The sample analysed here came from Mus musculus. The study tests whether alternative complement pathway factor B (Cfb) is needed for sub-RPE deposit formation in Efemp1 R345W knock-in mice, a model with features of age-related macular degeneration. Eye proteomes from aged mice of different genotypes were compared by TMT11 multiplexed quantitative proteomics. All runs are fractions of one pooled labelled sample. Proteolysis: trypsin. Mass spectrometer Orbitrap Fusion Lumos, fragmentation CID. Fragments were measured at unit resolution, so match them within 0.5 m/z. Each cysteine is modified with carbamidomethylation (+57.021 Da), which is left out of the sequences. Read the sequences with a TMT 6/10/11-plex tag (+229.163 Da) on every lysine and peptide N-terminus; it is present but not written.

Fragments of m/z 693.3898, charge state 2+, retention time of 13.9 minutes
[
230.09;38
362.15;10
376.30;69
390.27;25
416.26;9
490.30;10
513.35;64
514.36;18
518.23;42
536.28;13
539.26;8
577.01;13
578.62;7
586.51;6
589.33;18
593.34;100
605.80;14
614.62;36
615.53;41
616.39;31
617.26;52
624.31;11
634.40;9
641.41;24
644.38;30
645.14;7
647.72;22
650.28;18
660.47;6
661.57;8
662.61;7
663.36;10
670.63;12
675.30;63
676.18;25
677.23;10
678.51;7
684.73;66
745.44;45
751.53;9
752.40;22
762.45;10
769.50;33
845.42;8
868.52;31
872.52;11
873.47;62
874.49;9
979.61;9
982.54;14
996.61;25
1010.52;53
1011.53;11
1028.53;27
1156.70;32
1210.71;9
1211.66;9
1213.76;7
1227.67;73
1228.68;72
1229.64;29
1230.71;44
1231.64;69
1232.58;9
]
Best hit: CQVQQHK
Confidence: 0.99
Other candidates: none found
Modifications: only the fixed ones; Chemical formula: C53[13C]8H102N16[15N]2O16S; Precursor mass error: -0.0 ppm; Intensity explained: 43%; Cleavages seen: 6 of 6; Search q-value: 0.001; From protein: Dystrophin (Dmd, P11531)
Assignments: 376.30 (y(1) +K), 513.35 (y(2) +H), 641.41 (y(3) +Q), 769.50 (y(4) +Q), 868.52 (y(5) +V), 996.61 (y(6) +Q), 390.27 (b(1) +C), 518.23 (b(2) +Q), 617.26 (b(3) +V), 745.44 (b(4) +Q), 873.47 (b(5) +Q), 1010.52 (b(6) +H), 624.31 (y(3)-NH3), 752.40 (y(4)-NH3), 979.61 (y(6)-NH3), 362.15 (a(1)), 490.30 (a(2)), 589.33 (a(3)), 845.42 (a(5)), 982.54 (a(6)), 684.73 (p-H2O(2+)), 514.36 (y(2)+i), 874.49 (b(5)+i), 1011.53 (b(6)+i)